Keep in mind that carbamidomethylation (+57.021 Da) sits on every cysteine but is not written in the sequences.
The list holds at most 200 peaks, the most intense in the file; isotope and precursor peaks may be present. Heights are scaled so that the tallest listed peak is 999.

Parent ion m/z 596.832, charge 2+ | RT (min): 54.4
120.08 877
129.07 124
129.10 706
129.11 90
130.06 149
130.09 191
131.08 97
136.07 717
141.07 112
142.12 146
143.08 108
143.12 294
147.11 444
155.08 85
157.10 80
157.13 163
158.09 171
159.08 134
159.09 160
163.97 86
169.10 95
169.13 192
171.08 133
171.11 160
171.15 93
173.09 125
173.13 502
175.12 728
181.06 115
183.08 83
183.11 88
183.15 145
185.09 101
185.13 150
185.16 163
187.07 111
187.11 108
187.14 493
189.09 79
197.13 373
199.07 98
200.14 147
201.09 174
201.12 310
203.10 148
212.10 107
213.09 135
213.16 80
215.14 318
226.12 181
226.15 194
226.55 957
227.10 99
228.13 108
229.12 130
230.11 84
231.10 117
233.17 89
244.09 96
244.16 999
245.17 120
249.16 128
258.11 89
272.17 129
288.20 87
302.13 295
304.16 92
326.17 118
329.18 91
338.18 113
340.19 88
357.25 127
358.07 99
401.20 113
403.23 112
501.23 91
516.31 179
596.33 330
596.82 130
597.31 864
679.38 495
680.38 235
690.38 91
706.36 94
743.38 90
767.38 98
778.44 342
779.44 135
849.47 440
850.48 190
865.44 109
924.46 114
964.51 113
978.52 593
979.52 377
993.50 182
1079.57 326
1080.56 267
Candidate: ITEAVYLVER (confidence 0.99)
Elemental formula: C54H89N13O17
Theoretical neutral mass: 1191.6499 Da
Matched intensity: 33%
Bond coverage: 9 of 9
Peak annotations:
129.11  Imm-R
136.07  Imm-Y
158.09  y1-NH3
175.12  y1
187.14  a2
197.13  b2-H2O
215.14  b2
302.13  int(TEA)
304.16  y2
326.17  b3-H2O
340.19  y5 2+
401.20  int(TEAV)
403.23  y3
516.31  y4
679.38  y5
680.38  y5 isotope
778.44  y6
779.44  y6 isotope
849.47  y7
850.48  y7 isotope
978.52  y8
979.52  y8 isotope
1079.57  y9

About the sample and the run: Conditions of this sample: material: tomb wall material. Digestion was done with trypsin. Note that the instrument was Orbitrap Exploris 480.